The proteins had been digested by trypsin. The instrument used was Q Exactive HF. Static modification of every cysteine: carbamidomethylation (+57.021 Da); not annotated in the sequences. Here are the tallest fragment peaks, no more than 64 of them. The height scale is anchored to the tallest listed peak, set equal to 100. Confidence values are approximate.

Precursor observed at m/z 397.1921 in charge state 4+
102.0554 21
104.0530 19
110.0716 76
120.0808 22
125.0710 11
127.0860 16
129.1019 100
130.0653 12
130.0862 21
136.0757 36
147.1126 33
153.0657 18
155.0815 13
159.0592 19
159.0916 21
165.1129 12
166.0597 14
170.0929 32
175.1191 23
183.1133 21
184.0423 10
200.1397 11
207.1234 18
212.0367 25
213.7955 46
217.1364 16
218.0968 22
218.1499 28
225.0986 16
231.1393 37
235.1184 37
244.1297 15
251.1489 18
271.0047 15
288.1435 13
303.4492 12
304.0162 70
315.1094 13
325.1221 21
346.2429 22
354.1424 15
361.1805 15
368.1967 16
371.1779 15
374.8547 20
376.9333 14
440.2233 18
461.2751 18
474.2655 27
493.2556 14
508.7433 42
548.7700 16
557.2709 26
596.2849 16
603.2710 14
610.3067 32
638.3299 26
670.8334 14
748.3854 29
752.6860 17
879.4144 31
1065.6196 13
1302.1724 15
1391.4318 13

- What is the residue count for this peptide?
  Length: 14 residues.

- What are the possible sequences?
  NMLNPHMSAEDKAK
Match confidence: 99%
Close rivals: none

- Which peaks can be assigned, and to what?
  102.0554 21 imm(E)
104.0530 19 imm(M)
110.0716 76 imm(H)
120.0808 22 ?
125.0710 11 ?
127.0860 16 ?
129.1019 100 y1-18
130.0653 12 ?
130.0862 21 y1-17
136.0757 36 ?
147.1126 33 y1
153.0657 18 ?
155.0815 13 ?
159.0592 19 ?
159.0916 21 ?
165.1129 12 y3-17^2
166.0597 14 ?
170.0929 32 ?
175.1191 23 ?
183.1133 21 ?
184.0423 10 ?
200.1397 11 y2-18
207.1234 18 ?
212.0367 25 ?
213.7955 46 ?
217.1364 16 ?
218.0968 22 a2
218.1499 28 y2
225.0986 16 ?
231.1393 37 y4^2
235.1184 37 ?
244.1297 15 ?
251.1489 18 ?
271.0047 15 ?
288.1435 13 ?
303.4492 12 ?
304.0162 70 ?
315.1094 13 ?
325.1221 21 ?
346.2429 22 y3
354.1424 15 ?
361.1805 15 ?
368.1967 16 ?
371.1779 15 ?
374.8547 20 ?
376.9333 14 ?
440.2233 18 ?
461.2751 18 y4
474.2655 27 ?
493.2556 14 ?
508.7433 42 y9^2
548.7700 16 ?
557.2709 26 y10^2
596.2849 16 ?
603.2710 14 ?
610.3067 32 ?
638.3299 26 ?
670.8334 14 y12^2
748.3854 29 y7
752.6860 17 ?
879.4144 31 y8
1065.6196 13 ?
1302.1724 15 ?
1391.4318 13 ?

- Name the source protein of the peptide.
  Aspartate ammonia-lyase (aspA, A0AAI8QH55), residues 458 to 471.